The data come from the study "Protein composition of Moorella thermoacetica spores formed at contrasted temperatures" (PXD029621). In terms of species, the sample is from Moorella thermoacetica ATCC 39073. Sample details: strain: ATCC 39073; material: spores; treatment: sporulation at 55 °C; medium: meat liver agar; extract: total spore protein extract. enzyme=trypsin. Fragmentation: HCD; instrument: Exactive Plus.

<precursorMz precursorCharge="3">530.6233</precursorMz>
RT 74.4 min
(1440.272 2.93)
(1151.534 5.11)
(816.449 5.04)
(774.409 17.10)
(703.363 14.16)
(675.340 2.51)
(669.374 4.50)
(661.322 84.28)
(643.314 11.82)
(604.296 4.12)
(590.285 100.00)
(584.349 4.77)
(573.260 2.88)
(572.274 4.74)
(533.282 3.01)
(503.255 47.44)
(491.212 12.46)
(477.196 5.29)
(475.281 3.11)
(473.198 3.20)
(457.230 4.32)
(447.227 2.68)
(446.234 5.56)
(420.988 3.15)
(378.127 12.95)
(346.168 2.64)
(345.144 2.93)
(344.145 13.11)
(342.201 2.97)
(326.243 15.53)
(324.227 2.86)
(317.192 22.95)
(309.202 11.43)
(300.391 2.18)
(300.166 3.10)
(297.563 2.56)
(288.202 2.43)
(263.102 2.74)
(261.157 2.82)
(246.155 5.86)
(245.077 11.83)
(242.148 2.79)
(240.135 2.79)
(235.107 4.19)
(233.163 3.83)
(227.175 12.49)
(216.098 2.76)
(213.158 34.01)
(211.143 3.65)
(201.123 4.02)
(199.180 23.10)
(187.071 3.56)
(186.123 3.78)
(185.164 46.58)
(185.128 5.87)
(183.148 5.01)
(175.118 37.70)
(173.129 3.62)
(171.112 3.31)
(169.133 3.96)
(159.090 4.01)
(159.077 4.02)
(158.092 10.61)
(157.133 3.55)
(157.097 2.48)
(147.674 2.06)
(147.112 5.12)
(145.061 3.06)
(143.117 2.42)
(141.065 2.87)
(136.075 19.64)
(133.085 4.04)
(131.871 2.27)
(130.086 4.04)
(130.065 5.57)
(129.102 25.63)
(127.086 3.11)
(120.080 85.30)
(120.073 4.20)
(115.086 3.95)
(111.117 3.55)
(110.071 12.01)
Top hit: VLIIDDFLASGEAAR, near certain
PTMs: none; Formula: C71H116N18O23; Precursor error: +1.3 ppm; Explained intensity: 75%; Observed mass: 1588.848 Da
Fragment matches: y6 (590.285), immonium F (120.080), y7 (661.322), y5 (503.255), a2 (185.164), y1 (175.118), b2 (213.158), int LI-CO (199.180), y3 (317.192), y8 (774.409), b3 (326.243), int IDD (344.145), int DDF (378.127), int LI (227.175), int IDDF (491.212), y7-H2O (643.314), y1-NH3 (158.092), int LA (185.128), y2 (246.155), y4 (446.234), y11 (1151.534), b7 (816.449), y6-H2O (572.274), b6 (669.374), int IIDD (457.230), int DF-CO (235.107), int AS (159.077), int FL-CO (233.163), int GE (187.071), int LA-CO (157.133), y3-NH3 (300.166), int SG (145.061), int IID (342.201), y6-NH3 (573.260), int AS-H2O (141.065), int FL (261.157), int ASG (216.098), int DF (263.102)